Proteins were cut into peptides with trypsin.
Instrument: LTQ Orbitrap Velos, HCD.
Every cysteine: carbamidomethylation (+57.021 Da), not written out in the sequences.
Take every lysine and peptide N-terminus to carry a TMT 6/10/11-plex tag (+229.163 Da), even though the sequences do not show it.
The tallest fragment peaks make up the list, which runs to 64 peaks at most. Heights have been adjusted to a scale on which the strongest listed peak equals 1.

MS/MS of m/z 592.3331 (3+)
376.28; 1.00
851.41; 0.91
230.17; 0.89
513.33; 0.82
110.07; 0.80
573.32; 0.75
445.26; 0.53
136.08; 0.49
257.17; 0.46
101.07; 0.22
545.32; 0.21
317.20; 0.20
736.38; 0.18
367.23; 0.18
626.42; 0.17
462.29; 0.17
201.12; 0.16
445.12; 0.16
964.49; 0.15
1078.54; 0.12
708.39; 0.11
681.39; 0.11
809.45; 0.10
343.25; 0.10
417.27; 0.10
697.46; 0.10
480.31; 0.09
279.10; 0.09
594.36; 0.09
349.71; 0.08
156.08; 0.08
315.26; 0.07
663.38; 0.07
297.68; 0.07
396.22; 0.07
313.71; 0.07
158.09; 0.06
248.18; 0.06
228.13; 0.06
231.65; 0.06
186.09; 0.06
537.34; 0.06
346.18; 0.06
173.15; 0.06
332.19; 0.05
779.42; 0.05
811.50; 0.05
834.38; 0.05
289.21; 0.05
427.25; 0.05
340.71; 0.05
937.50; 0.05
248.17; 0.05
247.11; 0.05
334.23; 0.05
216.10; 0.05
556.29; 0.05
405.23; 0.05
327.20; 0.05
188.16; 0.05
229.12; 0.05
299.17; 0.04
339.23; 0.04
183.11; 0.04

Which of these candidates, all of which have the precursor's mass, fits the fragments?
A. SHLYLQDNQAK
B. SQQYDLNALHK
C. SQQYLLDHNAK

Answer: B (SQQYDLNALHK). b and y ions with a match: 2 for A, 14 for B and 6 for C.

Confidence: 99%
Labelled peaks: 101.07 [Q immonium], 110.07 [H immonium], 136.08 [Y immonium], 158.09 [internal NA-CO], 186.09 [internal NA], 201.12 [internal DL-CO], 228.13 [internal LN], 229.12 [internal DL], 230.17 [whole tag], 257.17 [y(2)(2+)], 279.10 [internal YD], 289.21 [a(1)], 299.17 [internal LNA], 313.71 [y(3)(2+)], 317.20 [b(1)], 376.28 [y(1)], 417.27 [a(2)], 427.25 [b(2)-H2O], 445.26 [b(2)], 513.33 [y(2)], 545.32 [a(3)], 556.29 [b(3)-NH3], 573.32 [b(3)], 626.42 [y(3)], 697.46 [y(4)], 708.39 [a(4)], 736.38 [b(4)], 811.50 [y(5)], 834.38 [b(5)-NH3], 851.41 [b(5)], 964.49 [b(6)], 1078.54 [b(7)]